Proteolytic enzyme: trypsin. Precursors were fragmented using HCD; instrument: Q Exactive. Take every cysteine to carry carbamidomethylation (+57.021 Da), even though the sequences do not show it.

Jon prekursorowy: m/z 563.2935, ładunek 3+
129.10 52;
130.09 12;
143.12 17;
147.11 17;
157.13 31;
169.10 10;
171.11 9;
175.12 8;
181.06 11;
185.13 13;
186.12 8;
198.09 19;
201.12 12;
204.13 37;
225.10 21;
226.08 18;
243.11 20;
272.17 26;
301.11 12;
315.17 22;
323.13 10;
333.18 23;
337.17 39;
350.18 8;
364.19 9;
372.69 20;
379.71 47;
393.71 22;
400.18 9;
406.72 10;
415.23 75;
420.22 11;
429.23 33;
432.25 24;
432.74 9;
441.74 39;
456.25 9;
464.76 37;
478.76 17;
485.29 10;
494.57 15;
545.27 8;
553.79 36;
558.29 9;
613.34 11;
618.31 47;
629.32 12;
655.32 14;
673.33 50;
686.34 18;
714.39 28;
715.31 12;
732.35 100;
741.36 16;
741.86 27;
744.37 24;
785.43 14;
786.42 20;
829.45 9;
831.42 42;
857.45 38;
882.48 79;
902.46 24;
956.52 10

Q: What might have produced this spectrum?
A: GSRKEDIAVNGEVEGK - almost certain

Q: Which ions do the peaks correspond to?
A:
  129.10 y1-H2O
  130.09 y1-NH3
  143.12 internal AV-CO
  147.11 y1
  157.13 internal IA-CO
  171.11 internal AV
  185.13 internal IA
  186.12 y2-H2O
  204.13 y2
  301.11 internal NGE
  315.17 y3-H2O
  333.18 y3
  337.17 b6++
  393.71 b7++
  400.18 internal VNGE
  420.22 b8-H2O++
  429.23 b8++
  432.25 y4
  478.76 b9++
  558.29 b5
  618.31 y6
  655.32 b6-H2O
  673.33 b6
  732.35 y7
  786.42 b7
  829.45 a8
  831.42 y8
  857.45 b8
  902.46 y9
  956.52 b9

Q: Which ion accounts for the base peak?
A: m/z 732.35 is assigned as y7, that is, the last 7 residues (NGEVEGK), charge 1+.